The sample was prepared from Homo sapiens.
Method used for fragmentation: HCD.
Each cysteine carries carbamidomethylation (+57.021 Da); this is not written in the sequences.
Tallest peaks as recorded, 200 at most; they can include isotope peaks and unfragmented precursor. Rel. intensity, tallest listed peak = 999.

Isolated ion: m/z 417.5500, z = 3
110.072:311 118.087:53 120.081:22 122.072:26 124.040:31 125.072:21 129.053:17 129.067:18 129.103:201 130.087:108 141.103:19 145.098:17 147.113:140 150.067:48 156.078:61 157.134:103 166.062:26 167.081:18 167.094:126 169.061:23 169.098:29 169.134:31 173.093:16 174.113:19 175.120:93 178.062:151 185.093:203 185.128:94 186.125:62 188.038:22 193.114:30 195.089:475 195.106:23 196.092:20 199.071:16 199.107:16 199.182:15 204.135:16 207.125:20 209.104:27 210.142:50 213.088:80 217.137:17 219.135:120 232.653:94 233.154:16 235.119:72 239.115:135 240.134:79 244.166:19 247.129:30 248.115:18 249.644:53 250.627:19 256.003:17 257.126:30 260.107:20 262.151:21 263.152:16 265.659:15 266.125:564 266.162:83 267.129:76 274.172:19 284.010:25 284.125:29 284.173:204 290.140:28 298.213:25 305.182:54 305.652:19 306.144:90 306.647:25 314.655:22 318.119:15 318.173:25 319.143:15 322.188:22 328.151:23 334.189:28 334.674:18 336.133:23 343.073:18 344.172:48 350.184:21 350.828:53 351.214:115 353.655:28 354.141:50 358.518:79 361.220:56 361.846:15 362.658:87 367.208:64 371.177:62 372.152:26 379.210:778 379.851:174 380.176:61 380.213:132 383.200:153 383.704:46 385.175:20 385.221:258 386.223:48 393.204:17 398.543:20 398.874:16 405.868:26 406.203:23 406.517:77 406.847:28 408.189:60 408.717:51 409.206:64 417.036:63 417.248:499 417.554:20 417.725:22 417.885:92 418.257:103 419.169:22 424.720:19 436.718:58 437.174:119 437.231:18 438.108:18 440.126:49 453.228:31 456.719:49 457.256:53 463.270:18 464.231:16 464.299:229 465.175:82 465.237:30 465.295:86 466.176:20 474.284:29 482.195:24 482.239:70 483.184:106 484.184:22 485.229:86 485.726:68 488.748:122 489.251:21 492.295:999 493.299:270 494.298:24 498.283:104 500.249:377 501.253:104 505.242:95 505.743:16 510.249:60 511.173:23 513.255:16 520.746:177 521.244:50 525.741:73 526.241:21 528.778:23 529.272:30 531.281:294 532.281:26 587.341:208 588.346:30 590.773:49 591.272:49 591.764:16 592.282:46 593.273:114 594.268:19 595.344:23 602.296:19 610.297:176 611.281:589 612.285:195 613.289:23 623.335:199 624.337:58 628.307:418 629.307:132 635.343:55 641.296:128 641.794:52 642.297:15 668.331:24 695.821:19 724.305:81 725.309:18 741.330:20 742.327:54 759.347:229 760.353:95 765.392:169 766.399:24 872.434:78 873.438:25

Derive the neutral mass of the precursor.
Take the m/z, subtract 1.00728, multiply what remains by 3, and you get 1249.628 Da.

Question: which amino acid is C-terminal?
Lysine, written K.

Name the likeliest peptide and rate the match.
GHALLMQDTHK (99%)

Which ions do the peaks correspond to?
ion	m/z
y1	147.113
y2	284.173
y3	385.221
y3(2+)	193.114
y4	500.249
y4(2+)	250.627
y5	628.307
y5(2+)	314.655
y6	759.347
y6(2+)	380.176
y7	872.434
y7(2+)	436.718
y9(2+)	528.778
y10(3+)	398.543
b2	195.089
b3	266.125
b4	379.210
b5	492.295
b6	623.335
y1-18	129.103
y1-17	130.087
y2-18	266.162
y3-18	367.208
y4-18	482.239
y5-18	610.297
y5-17	611.281
y5-18(2+)	305.652
y5-17(2+)	306.144
y6-18	741.330
y6-17	742.327
b3-18	248.115
b5-18	474.284
a2	167.094
a4	351.214
a5	464.299
a6	595.344
internal-AL-28	157.134
internal-AL	185.128
internal-HA	209.104
internal-TH	239.115
internal-MQ	260.107
internal-ALL	298.213
internal-HAL	322.188
internal-DTH-18	336.133
internal-DTH	354.141
immonium H	110.072
b2+i	196.092
b3+i	267.129
y5-17(2+)+i	306.647
b4+i	380.213
y3+i	386.223
y10(3+)+i	398.874
b5+i	493.299
b5+2i	494.298
y4+i	501.253
y5-17+i	612.285
y5-17+2i	613.289
b6+i	624.337
y5+i	629.307
y6+i	760.353
y7+i	873.438
Likely also present: DPAGM[+15.9949]PHPETGK, 3+, precursor 418.19. Ions: y2 204.135, b2 213.088, b3 284.125, y3 305.182, y5 531.281, y7 765.392